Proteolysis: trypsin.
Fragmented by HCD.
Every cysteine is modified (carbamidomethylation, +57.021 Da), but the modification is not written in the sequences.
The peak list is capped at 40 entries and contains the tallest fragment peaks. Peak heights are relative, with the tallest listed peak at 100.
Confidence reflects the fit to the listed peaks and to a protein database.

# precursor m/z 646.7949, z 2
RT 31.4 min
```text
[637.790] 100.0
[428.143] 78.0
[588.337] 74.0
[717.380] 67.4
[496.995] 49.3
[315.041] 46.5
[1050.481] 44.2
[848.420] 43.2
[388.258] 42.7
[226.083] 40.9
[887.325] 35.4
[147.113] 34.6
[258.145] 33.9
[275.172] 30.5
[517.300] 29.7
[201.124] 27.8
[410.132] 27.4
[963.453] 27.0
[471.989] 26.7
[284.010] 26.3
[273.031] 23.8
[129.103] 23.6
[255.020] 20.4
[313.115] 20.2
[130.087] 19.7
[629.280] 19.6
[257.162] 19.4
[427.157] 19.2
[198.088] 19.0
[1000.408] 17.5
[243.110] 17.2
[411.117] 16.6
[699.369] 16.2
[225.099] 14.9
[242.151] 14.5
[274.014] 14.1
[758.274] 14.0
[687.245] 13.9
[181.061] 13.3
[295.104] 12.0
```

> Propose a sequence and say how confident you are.
1. QNSDMQ[+0.9840]AELQK (prob. 0.99)

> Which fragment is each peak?
y1-18 (129.10), y1-17 (130.09), y1 (147.11), b2-18 (225.10), b2-17 (226.08), int. LQ (242.15), b2 (243.11), y2-18 (257.16), y2-17 (258.15), y2 (275.17), b3-17 (313.12), y3 (388.26), b4-18 (427.16), b4-17 (428.14), y4 (517.30), y5 (588.34), p-18^2+ (637.79), b6-18 (687.25), y6-18 (699.37), y6 (717.38), b7-18 (758.27), y7 (848.42), b8-18 (887.33), y8 (963.45), b9-18 (1000.41), y9 (1050.48)

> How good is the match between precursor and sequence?
Taking 646.7930 as the calculated m/z, the error equals +3.0 ppm.